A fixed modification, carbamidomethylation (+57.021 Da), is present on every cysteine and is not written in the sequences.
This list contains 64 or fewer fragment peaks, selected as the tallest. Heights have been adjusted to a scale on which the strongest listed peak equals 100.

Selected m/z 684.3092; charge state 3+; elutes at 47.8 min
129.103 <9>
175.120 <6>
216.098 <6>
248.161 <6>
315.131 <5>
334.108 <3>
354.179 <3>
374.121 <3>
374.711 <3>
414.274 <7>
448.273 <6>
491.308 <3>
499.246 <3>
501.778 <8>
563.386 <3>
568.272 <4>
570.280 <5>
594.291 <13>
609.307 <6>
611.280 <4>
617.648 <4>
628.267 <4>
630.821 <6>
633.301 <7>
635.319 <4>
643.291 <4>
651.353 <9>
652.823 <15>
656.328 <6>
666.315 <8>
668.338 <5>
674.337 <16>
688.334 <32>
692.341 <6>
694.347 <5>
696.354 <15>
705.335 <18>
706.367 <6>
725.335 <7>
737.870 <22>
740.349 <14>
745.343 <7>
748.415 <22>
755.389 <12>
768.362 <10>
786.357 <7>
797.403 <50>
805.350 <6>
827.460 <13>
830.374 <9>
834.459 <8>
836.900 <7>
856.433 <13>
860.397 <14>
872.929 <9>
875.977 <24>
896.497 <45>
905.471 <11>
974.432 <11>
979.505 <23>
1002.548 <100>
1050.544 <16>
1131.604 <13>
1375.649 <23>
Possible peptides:
  NEAM(+15.99)DVDEEPAKETEVTK, very high
Mods: oxidation on M4
Backbone bonds with an ion: 8 of 17
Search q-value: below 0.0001
Measured neutral mass: 2049.906 Da
Order taken from the database: N1-A3, M4-D5, P10-A11, E13-V16, T17-K18
Assigned peaks: 129.103: y1-H2O, 216.098: a2, 248.161: y2, 315.131: b3, 334.108: int. AM(+15.99)D, 374.121: int. DEE, 501.778: y9²⁺, 630.821: y11²⁺, 656.328: int. PAKETE, 688.334: y12²⁺, 706.367: y6, 737.870: y13²⁺, 834.459: y7, 1002.548: y9

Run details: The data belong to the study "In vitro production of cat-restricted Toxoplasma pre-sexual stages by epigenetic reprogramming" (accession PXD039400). The study covers Homo sapiens and Toxoplasma gondii RH. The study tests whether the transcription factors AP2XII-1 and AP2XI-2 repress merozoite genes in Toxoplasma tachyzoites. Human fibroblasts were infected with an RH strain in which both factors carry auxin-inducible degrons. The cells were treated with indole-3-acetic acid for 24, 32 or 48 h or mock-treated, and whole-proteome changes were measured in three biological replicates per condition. Protein digestion was performed with trypsin. Analysis was carried out on Q Exactive HF.